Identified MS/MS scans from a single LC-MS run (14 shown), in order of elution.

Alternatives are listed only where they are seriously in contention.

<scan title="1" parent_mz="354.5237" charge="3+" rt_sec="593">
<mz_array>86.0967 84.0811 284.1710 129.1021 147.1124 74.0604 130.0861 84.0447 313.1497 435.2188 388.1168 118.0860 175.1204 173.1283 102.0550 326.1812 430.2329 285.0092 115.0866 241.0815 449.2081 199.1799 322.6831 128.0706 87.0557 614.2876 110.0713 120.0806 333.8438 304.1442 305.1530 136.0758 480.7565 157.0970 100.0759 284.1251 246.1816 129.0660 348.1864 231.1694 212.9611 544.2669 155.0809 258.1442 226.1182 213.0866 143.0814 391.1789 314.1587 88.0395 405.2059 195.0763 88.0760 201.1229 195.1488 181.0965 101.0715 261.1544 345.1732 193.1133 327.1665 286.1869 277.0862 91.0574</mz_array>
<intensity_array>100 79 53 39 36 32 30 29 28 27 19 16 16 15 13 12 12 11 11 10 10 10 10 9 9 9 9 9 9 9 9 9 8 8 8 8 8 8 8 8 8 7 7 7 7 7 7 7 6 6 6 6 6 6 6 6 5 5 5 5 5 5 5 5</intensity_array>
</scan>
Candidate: TTVDRNEVK (confidence 0.90)
Mass error: -1.9 ppm; Matched intensity: 33%; Precursor neutral mass: 1060.549 Da; Order not fixed by the main ion series: V3-E7
Annotation: 74.0604: y1²⁺; 84.0447: imm(E-H2O); 84.0811: imm(K-NH3); 87.0557: imm(N); 88.0395: imm(D); 102.0550: imm(E); 129.1021: y1-H2O; 130.0861: y1-NH3; 147.1124: y1; 246.1816: y2; 430.2329: y7²⁺; 480.7565: y8²⁺

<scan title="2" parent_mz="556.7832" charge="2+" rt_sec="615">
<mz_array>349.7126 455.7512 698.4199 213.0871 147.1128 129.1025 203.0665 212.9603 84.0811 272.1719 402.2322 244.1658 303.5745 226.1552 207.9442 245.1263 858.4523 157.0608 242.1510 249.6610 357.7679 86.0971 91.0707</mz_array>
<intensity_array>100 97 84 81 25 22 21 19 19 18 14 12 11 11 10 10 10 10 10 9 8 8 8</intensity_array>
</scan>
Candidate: SDPDPKAPASK (confidence 0.90)
Mass error: +0.8 ppm; Matched intensity: 77%; Precursor neutral mass: 1111.552 Da; Order not fixed by the main ion series: S1-D2, P3-D4, P5-A7, P8-S10
Annotation: 84.0811: imm(K-NH3); 129.1025: y1-H2O; 147.1128: y1; 203.0665: b2; 213.0871: DP internal; 226.1552: PK internal; 349.7126: y7²⁺; 402.2322: y4; 455.7512: y9²⁺; 698.4199: y7

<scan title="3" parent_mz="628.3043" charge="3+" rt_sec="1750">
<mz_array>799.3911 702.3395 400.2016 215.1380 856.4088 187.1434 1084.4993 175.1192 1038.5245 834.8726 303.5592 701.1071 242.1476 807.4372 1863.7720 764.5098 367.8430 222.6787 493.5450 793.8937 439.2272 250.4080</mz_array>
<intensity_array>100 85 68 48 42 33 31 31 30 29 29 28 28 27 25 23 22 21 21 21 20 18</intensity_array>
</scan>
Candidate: LTLEHGTM[Oxidation]QGPPTEAER (confidence 0.90)
Mass error: +1.1 ppm; Matched intensity: 60%; Precursor neutral mass: 1881.891 Da; Order not fixed by the main ion series: L1-T2, L3-Q9, P12-E16
Annotation: 175.1192: y1; 187.1434: a2; 215.1380: b2; 400.2016: y7²⁺; 702.3395: y6; 799.3911: y7; 834.8726: y15²⁺; 856.4088: y8; 1084.4993: b10

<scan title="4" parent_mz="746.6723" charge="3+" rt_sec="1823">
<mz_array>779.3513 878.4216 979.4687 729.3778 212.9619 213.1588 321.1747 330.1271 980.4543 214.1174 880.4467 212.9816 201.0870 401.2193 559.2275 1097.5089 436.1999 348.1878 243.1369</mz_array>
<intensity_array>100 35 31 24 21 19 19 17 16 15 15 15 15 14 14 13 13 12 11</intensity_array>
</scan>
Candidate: AAAEESAGTLDGGETVSQNESSK (confidence 0.90)
Mass error: +0.9 ppm; Matched intensity: 59%; Precursor neutral mass: 2236.995 Da; Order not fixed by the main ion series: E4-S6, A7-E14, S17-E20, S21-K23
Annotation: 201.0870: AE internal; 214.1174: b3; 321.1747: y3; 330.1271: AEE internal; 559.2275: b6; 779.3513: y7; 878.4216: y8; 979.4687: y9

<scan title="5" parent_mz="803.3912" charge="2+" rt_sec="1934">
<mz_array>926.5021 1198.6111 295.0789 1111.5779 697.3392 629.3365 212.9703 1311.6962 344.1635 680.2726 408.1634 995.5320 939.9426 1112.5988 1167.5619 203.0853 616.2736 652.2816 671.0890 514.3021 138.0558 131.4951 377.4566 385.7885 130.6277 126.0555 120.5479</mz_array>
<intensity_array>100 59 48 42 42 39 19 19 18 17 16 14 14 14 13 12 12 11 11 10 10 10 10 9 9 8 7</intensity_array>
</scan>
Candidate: M[Oxidation]M[Oxidation]LSGGAPLSPQTQR (confidence 0.90)
Mass error: +1.7 ppm; Matched intensity: 64%; Precursor neutral mass: 1604.768 Da; Order not fixed by the main ion series: G5-A7, P8-S10, P11-R15
Annotation: 295.0789: b2; 344.1635: b3-CH4SO; 408.1634: b3; 616.2736: b7-CH4SO; 629.3365: y5; 652.2816: a7; 680.2726: b7; 926.5021: y8; 1111.5779: y11; 1198.6111: y12; 1311.6962: y13

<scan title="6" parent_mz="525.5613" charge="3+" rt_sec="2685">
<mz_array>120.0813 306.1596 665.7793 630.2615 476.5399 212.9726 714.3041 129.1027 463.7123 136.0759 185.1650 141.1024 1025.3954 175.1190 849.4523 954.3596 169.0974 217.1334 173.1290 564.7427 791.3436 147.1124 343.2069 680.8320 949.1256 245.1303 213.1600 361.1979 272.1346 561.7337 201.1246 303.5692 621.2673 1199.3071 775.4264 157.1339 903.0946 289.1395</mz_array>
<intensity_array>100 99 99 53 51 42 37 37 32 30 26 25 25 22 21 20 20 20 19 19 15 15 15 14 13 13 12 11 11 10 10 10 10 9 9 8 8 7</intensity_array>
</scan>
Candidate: FPAMSDAYDRDMR (confidence 0.99)
Mass error: -2.1 ppm; Matched intensity: 63%; Precursor neutral mass: 1573.662 Da; Order not fixed by the main ion series: S5-D6, A7-D11
Annotation: 120.0813: imm(F); 136.0759: imm(Y); 141.1024: PA-CO internal; 169.0974: PA internal; 175.1190: y1; 217.1334: a2; 245.1303: b2; 272.1346: DR internal; 306.1596: y2; 463.7123: y7²⁺; 476.5399: y12³⁺; 564.7427: y9²⁺; 630.2615: y10²⁺; 665.7793: y11²⁺; 714.3041: y12²⁺

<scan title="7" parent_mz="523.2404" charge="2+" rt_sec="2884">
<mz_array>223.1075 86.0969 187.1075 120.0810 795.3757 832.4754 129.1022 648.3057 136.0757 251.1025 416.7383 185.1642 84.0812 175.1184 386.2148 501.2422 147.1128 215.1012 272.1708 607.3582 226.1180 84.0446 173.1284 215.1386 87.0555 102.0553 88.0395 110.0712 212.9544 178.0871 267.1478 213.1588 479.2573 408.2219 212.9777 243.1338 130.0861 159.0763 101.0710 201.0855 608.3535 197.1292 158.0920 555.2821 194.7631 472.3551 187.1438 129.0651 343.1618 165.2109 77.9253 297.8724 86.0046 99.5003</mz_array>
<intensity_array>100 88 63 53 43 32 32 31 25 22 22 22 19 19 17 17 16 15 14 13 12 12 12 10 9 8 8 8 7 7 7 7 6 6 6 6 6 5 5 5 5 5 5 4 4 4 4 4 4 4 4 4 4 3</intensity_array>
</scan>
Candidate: SYFFDNPR (confidence 0.99)
Mass error: -0.2 ppm; Matched intensity: 42%; Precursor neutral mass: 1044.466 Da; Order not fixed by the main ion series: S1-Y2
Annotation: 87.0555: imm(N); 88.0395: imm(D); 120.0810: imm(F); 136.0757: imm(Y); 158.0920: y1-NH3; 175.1184: y1; 223.1075: a2; 251.1025: b2; 272.1708: y2; 386.2148: y3; 501.2422: y4; 648.3057: y5; 795.3757: y6

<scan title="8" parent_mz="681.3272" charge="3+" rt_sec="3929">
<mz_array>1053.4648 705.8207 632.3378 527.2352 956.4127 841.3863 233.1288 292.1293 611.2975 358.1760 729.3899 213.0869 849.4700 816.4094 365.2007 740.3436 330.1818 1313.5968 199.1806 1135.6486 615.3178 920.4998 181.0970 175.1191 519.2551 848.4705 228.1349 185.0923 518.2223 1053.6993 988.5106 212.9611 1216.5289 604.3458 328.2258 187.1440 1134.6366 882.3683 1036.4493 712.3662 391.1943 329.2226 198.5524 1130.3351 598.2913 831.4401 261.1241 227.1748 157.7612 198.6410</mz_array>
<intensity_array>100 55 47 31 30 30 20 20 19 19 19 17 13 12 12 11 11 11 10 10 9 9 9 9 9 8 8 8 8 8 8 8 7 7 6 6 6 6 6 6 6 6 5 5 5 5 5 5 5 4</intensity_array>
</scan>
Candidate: YQLNLPPYPDTEC[Propionamide]VYR (confidence 0.99)
Mass error: -0.9 ppm; Matched intensity: 70%; Precursor neutral mass: 2040.960 Da; Order not fixed by the main ion series: Y1-Q2, L3-N4, C13-Y15
Annotation: 175.1191: y1; 185.0923: PD-CO internal; 213.0869: PD internal; 228.1349: LN internal; 233.1288: PY-CO internal; 261.1241: PY internal; 292.1293: b2; 358.1760: PPY internal; 519.2551: b4; 527.2352: y8²⁺; 604.3458: a5; 611.2975: y4; 615.3178: b5-NH3; 632.3378: b5; 705.8207: y11²⁺; 712.3662: b6-NH3; 729.3899: b6; 740.3436: y5; 841.3863: y6; 956.4127: y7; 1036.4493: y8-NH3; 1053.4648: y8; 1216.5289: y9

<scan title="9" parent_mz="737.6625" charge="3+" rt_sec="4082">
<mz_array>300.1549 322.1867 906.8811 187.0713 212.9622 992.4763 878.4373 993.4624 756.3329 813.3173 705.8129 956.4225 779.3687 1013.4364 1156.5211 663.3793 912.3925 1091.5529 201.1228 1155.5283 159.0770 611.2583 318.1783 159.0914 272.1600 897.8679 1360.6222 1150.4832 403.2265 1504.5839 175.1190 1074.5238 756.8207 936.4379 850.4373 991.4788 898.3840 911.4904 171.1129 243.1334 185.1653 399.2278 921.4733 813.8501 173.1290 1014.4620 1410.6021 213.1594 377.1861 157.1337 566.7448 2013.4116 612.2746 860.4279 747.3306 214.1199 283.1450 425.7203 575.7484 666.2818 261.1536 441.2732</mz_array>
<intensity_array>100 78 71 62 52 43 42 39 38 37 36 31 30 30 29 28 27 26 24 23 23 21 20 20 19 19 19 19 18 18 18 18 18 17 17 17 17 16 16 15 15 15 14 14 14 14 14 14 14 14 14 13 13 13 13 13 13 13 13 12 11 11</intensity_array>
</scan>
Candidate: DALVWDTPYHTVSDC[Propionamide]DFR (confidence 0.99)
Mass error: -3.7 ppm; Matched intensity: 54%; Precursor neutral mass: 2209.966 Da; Order not fixed by the main ion series: D1-A2, P8-Y9, S13-D14, C15-D16
Annotation: 159.0770: a2; 159.0914: imm(W); 173.1290: TV-CO internal; 175.1190: y1; 185.1653: LV-CO internal; 187.0713: b2; 201.1228: TV internal; 213.1594: LV internal; 272.1600: a3; 300.1549: b3; 322.1867: y2; 399.2278: b4; 566.7448: y9-H2O²⁺; 575.7484: y9²⁺; 611.2583: y4; 705.8129: y11²⁺; 747.3306: y12-H2O²⁺; 756.3329: y12²⁺; 813.3173: y6; 813.8501: y13²⁺; 897.8679: y14-H2O²⁺; 898.3840: y14-NH3²⁺; 906.8811: y14²⁺; 912.3925: y7; 956.4225: y15²⁺; 1013.4364: y8; 1150.4832: y9; 1410.6021: y11
Looks chimeric with: LGEHNIDVLEGNEQFINAAK, 3+, precursor 737.71. Ions: 171.1129: b2; 403.2265: y4; 663.3793: y6; 779.3687: b7; 878.4373: b8; 1091.5529: y10

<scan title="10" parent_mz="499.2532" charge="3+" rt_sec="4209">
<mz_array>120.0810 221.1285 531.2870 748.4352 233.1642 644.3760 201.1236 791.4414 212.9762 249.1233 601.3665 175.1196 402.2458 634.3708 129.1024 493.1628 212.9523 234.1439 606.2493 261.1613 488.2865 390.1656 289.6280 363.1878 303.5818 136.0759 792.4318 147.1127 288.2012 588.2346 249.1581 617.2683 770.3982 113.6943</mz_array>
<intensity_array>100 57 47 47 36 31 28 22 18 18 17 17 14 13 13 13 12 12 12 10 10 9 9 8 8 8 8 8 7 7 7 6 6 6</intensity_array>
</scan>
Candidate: SEM[Oxidation]EIVFLENLR (confidence 0.99)
Mass error: -0.7 ppm; Matched intensity: 49%; Precursor neutral mass: 1494.738 Da; Order not fixed by the main ion series: S1-E4
Annotation: 120.0810: imm(F); 175.1196: y1; 233.1642: FL-CO internal; 261.1613: FL internal; 288.2012: y2; 402.2458: y3; 493.1628: b4; 531.2870: y4; 588.2346: b5-H2O; 606.2493: b5; 644.3760: y5; 791.4414: y6

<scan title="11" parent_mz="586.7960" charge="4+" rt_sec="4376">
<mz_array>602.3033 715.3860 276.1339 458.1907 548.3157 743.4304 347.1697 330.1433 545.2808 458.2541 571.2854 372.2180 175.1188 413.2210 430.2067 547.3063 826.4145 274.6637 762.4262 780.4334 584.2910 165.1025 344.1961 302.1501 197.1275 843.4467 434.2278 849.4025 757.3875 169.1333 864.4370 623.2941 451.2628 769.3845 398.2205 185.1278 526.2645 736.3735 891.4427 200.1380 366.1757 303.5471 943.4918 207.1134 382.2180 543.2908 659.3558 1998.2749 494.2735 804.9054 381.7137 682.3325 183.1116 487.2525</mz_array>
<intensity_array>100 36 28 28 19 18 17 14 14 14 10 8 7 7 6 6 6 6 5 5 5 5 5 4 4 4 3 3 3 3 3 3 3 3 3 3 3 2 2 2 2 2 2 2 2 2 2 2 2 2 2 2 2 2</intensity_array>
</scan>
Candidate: WAHLDIAGVM[Oxidation]TNKDEVPYLR (confidence 0.90)
Mass error: -5.6 ppm; Matched intensity: 13%; Precursor neutral mass: 2343.155 Da; Order not fixed by the main ion series: W1-D5, V9-K13, D14-E15, Y18-L19
Annotation: 175.1188: y1; 274.6637: y4²⁺; 451.2628: y3; 548.3157: y4; 623.2941: b5; 682.3325: y11-H2O²⁺; 736.3735: b6; 769.3845: y13²⁺; 804.9054: y14²⁺; 849.4025: b15²⁺; 864.4370: b8; 891.4427: y7

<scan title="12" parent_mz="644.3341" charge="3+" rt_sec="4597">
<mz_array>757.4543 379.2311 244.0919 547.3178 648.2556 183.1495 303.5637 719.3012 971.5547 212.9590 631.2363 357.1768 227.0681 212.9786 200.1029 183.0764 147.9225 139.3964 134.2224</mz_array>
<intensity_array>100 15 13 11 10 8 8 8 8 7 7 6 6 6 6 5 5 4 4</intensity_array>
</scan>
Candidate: AQDDAFALQDVPLSSVVR (confidence 0.90)
Mass error: +0.4 ppm; Matched intensity: 79%; Precursor neutral mass: 1929.980 Da; Order not fixed by the main ion series: A1-Q2, D3-F6, L8-Q9, D10-V11, P12-L13, S14-R18
Annotation: 183.0764: b2-NH3; 200.1029: b2; 244.0919: QD internal; 357.1768: LQD internal; 379.2311: y7²⁺; 547.3178: y5; 631.2363: b6-NH3; 648.2556: b6; 719.3012: b7; 757.4543: y7; 971.5547: y9

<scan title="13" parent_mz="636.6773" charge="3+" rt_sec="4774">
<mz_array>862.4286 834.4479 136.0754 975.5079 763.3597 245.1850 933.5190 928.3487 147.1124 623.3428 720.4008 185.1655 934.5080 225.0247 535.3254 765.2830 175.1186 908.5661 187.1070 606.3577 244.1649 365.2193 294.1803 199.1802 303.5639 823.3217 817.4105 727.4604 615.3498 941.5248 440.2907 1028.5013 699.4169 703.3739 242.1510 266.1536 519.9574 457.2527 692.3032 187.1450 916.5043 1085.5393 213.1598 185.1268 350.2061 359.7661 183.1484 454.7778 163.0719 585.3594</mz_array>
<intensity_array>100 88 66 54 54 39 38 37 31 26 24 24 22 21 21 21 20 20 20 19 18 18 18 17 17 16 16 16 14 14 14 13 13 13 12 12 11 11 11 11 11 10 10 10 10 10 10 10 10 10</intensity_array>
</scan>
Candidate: KEYGGLDVLVNNAGIAFK (confidence 0.99)
Mass error: -2.7 ppm; Matched intensity: 54%; Precursor neutral mass: 1907.010 Da; Order not fixed by the main ion series: K1-D7, G14-I15
Annotation: 136.0754: imm(Y); 147.1124: y1; 185.1268: IA internal; 185.1655: VL-CO internal; 213.1598: VL internal; 242.1510: AGI internal; 294.1803: y2; 365.2193: y3; 535.3254: y5; 606.3577: y6; 703.3739: y7-NH3; 720.4008: y7; 763.3597: b7; 817.4105: y8-NH3; 834.4479: y8; 862.4286: b8; 933.5190: y9; 975.5079: b9

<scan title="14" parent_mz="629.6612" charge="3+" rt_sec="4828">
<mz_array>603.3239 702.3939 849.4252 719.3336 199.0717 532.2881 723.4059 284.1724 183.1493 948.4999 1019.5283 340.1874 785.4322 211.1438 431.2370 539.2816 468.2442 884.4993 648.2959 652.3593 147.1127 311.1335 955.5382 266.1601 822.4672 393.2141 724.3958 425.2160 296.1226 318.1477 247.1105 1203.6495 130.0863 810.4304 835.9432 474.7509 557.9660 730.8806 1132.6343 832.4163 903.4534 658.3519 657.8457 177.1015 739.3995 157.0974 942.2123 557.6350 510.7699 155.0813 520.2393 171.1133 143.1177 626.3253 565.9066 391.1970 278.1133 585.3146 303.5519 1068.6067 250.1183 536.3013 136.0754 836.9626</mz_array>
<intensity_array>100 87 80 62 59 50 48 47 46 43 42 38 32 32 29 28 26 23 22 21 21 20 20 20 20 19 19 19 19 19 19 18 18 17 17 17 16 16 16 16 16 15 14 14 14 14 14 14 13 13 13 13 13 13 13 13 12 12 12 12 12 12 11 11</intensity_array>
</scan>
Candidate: [Acetyl]-SSPLEQALAVM[Oxidation]VATFHK (confidence 0.99)
Mass error: +0.5 ppm; Matched intensity: 69%; Precursor neutral mass: 1885.962 Da; Order not fixed by the main ion series: S1-S2, P3-L4, E5-Q6
Annotation: 130.0863: y1-NH3; 143.1177: AV-CO internal; 147.1127: y1; 171.1133: AV internal; 183.1493: PL-CO internal; 199.0717: b2-H2O; 211.1438: PL internal; 247.1105: VM[Oxidation] internal; 266.1601: y2-H2O; 284.1724: y2; 296.1226: b3-H2O; 318.1477: AVM[Oxidation] internal; 340.1874: PLE internal; 425.2160: y7²⁺; 431.2370: y3; 468.2442: PLEQ internal; 474.7509: y8²⁺; 532.2881: y4; 539.2816: PLEQA internal; 557.6350: y15³⁺; 557.9660: y15³⁺ iso1; 585.3146: y5-H2O; 603.3239: y5; 657.8457: y12-NH3²⁺; 658.3519: y12-NH3²⁺ iso1; 702.3939: y6; 730.8806: y13²⁺; 785.4322: y7-CH4SO; 835.9432: y15²⁺; 849.4252: y7; 884.4993: y8-CH4SO; 948.4999: y8; 955.5382: y9-CH4SO; 1019.5283: y9; 1132.6343: y10; 1203.6495: y11

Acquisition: This sample is of Bos taurus origin. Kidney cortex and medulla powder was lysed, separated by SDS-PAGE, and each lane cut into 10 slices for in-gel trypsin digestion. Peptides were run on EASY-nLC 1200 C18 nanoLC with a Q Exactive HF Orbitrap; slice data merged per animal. The sample: strain: German Holstein; material: kidney cortex and medulla; medium: total mixed ration, 15% crude protein. The proteins underwent trypsin digestion. Recorded on Q Exactive HF.